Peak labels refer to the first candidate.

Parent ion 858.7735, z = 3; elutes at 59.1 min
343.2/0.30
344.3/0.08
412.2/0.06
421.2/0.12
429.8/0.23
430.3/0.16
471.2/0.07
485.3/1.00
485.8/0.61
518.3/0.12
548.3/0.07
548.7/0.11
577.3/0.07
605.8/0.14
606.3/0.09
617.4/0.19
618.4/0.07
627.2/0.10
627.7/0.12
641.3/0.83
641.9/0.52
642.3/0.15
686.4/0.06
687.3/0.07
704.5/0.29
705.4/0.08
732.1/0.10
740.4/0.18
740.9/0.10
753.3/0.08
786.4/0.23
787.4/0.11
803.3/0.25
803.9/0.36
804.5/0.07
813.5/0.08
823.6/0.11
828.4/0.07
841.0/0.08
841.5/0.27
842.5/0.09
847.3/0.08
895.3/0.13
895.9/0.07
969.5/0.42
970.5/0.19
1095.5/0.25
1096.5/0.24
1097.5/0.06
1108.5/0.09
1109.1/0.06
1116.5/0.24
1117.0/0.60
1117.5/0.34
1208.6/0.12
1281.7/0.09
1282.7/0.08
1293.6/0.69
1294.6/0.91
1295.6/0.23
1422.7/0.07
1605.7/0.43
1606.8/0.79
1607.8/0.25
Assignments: {"485.3": "b7^2", "641.3": "b11^2", "1293.6": "y12", "1117.0": "b20^2", "1605.7": "y16", "969.5": "b7", "343.2": "y3", "704.5": "b5", "841.5": "b6", "1095.5": "y10", "803.3": "y16^2", "786.4": "y7", "970.5": "b7 iso1", "617.4": "b4", "740.4": "b13^2", "430.3": "b2-NH3", "605.8": "b10^2", "895.3": "b16^2", "518.3": "b3", "421.2": "b6^2", "548.7": "y10^2", "787.4": "y7 iso1", "842.5": "b6 iso1", "1281.7": "b11", "813.5": "a6", "705.4": "b5 iso1", "1282.7": "b11 iso1", "577.3": "b9^2", "828.4": "b15-H2O^2", "618.4": "b4 iso1"}
Interpretation: (tmtpro)-AAAVSHQPSGAPTPPDAWADPAR (99%)
Modifications: a TMTpro tag on the N-terminus
Formula: C107[13C]7H173N31[15N]2O35
Calculated mass: 2573.2947 Da
Precursor error: +1.5 ppm
Intensity explained: 53%
Cleavages seen: 11 of 22
Source protein: Acyl-CoA carboxylase subunit epsilon (KY5_5061c, A0A291QEE6)

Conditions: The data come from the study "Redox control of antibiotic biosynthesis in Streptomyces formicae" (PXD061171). Sample: Streptomyces formicae. The sample was digested using trypsin. Fragment spectra were generated by CID and measured on Orbitrap Eclipse. Fragment masses are of low resolution, good to about 0.5 m/z.